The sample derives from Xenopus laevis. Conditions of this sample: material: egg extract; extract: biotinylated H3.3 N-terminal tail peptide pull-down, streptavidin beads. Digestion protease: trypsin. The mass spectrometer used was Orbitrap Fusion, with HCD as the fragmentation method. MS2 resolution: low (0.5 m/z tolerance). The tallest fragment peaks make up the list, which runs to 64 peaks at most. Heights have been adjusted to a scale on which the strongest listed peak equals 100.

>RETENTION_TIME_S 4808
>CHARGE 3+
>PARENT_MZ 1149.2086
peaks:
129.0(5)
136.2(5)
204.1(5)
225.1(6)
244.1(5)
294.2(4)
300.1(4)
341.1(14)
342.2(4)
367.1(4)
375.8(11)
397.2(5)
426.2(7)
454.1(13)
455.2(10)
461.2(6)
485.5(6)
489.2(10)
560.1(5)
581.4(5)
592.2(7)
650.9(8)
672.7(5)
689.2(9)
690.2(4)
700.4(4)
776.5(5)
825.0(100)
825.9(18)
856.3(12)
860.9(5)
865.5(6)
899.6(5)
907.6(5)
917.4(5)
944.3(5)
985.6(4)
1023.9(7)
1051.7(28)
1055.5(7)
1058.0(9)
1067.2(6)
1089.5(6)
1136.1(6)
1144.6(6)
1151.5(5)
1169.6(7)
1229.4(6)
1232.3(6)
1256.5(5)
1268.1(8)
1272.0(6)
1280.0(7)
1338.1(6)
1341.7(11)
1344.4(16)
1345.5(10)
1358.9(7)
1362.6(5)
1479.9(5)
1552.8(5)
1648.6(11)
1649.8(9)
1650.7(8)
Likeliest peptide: SHC[+47.9847]IAEVEKDAIPENLPPLTADFAEDKDVCK
How sure: 0.40
Competing matches: none in contention
Precursor neutral mass: 3444.604 Da
Fragment assignments: y1-H2O 129.0; b2 225.1; b3 375.8; y8^2+ 454.1; b4 489.2; b5 560.1; y5 592.2; b6 689.2; y14^2+ 776.5; y15^2+ 825.0; b16^2+ 899.6; b8 917.4; y19^2+ 1051.7; y10-H2O 1151.5; y10 1169.6; y12 1341.7; b12 1344.4; b12 isotope 1345.5; y15 1648.6; y15 isotope 1649.8